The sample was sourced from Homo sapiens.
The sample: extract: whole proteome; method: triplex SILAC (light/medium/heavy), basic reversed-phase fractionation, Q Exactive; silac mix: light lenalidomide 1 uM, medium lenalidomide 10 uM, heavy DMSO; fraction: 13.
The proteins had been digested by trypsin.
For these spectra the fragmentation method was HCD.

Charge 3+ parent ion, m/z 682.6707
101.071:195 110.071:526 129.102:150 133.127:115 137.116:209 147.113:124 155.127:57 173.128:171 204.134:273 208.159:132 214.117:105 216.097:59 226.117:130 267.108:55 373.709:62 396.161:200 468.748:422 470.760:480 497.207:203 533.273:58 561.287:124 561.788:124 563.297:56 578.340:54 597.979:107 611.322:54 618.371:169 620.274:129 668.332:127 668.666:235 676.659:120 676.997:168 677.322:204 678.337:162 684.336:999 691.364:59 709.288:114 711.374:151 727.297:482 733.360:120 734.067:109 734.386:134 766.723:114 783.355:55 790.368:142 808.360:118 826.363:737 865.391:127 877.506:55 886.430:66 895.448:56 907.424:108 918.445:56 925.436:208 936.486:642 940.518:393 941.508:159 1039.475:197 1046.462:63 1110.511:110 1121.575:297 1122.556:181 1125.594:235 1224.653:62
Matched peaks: 826.363 is b7, 936.486 is y8, 110.071 is imm H, 727.297 is b6, 468.748 is y8 2+, 1121.575 is y11, 204.134 is y2, 925.436 is b8, 497.207 is b4, 396.161 is b3, 1039.475 is b10, 101.071 is imm Q, 676.997 is prec-NH3 3+, 711.374 is y6, 129.102 is y1-H2O, 226.117 is internal-PQ, 620.274 is internal-PQHEQ, 865.391 is b16 2+, 561.788 is y11 2+ isotope, 147.113 is y1, 561.287 is y11 2+, 733.360 is internal-PQHEQI, 676.659 is prec-H2O 3+, 808.360 is b7-H2O, 709.288 is b6-H2O, 1110.511 is b11, 907.424 is b8-H2O, 214.117 is internal-VGG, 267.108 is internal-HE
Best candidate: (+43.01)-SQHTTEVVGGAPQHEQIGK (0.99)
Modifications: carbamylation on the N-terminus; Formula: C85H136N28O31; Error: -1.2 ppm; Backbone bonds with an ion: 11 of 18; Taxon: Homo sapiens; Precursor neutral mass: 2044.990 Da; Residues the ladder does not order: S1-H3, T5-E6, P12-Q13, H14-Q16